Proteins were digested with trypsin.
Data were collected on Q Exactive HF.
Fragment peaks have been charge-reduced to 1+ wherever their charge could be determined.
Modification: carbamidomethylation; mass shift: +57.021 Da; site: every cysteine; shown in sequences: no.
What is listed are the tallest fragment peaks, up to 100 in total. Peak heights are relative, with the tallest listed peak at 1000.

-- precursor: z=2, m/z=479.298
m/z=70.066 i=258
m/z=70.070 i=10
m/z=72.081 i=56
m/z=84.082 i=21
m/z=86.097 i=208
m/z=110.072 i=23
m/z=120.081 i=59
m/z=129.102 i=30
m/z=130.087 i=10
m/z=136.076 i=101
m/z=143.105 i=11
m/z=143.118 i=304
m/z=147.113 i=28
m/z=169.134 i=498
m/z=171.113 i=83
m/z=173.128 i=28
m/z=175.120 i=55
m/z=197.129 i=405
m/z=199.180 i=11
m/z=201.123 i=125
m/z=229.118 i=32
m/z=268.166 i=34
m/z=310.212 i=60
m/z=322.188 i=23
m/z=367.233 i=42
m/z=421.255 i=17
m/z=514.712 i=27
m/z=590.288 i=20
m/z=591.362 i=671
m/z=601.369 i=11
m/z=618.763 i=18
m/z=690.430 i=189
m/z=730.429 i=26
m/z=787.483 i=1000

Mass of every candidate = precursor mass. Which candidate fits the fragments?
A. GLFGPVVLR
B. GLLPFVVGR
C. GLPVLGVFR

C fits best. Matches among the b and y ions: 3 for A, 3 for B and 9 for C.

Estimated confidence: 99%
Explained peaks: 70.066 -> P immonium | 72.081 -> V immonium | 86.097 -> L/I immonium | 120.081 -> F immonium | 143.118 -> a(2) | 169.134 -> int(PV-CO) | 171.113 -> b(2) | 175.120 -> y(1) | 197.129 -> int(PV) | 268.166 -> b(3) | 310.212 -> int(LPV) | 322.188 -> y(2) | 367.233 -> b(4) | 421.255 -> y(3) | 591.362 -> y(5) | 690.430 -> y(6) | 787.483 -> y(7)